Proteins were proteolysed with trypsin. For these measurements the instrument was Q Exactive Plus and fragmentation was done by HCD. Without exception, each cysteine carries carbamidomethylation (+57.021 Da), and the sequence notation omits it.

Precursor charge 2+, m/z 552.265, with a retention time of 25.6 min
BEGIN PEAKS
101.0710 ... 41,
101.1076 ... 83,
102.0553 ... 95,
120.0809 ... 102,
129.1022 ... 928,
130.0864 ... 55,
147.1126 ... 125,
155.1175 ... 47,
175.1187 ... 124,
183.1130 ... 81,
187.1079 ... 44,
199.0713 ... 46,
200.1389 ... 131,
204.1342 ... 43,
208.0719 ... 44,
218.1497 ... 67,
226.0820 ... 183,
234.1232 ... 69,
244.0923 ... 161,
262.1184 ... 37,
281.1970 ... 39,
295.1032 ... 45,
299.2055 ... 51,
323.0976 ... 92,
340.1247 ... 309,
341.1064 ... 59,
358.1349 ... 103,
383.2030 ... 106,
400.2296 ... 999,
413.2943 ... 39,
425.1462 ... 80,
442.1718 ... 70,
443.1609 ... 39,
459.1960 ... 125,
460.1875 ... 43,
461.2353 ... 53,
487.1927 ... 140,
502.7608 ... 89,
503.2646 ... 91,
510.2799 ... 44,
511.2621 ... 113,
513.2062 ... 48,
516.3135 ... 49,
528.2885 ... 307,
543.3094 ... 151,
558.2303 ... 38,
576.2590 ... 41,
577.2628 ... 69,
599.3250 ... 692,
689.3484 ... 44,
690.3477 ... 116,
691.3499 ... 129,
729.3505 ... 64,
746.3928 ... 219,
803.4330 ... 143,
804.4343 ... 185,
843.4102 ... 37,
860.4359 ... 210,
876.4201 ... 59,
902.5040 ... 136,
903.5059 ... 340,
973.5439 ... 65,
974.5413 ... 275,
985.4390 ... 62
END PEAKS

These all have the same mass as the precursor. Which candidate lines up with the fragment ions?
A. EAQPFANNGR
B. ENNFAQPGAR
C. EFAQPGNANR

B fits best.

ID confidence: almost certain, 99%
Assignments: 101.07 (imm. Q) | 102.06 (a1) | 120.08 (imm. F) | 175.12 (y1) | 226.08 (b2-H2O) | 234.12 (int(NF-CO)) | 244.09 (b2) | 262.12 (int(NF)) | 340.12 (b3-H2O) | 341.11 (b3-NH3) | 358.13 (b3) | 383.20 (y4-NH3) | 400.23 (y4) | 487.19 (b4-H2O) | 511.26 (y5-NH3) | 528.29 (y5) | 558.23 (b5-H2O) | 599.33 (y6) | 746.39 (y7) | 843.41 (y8-NH3) | 860.44 (y8)
Apparently also in the isolation window: KAVLLDDQAK (2+), giving 147.11 (y1) | 200.14 (b2) | 218.15 (y2) | 299.21 (b3) | 461.24 (y4) | 576.26 (y5) | 689.35 (y6)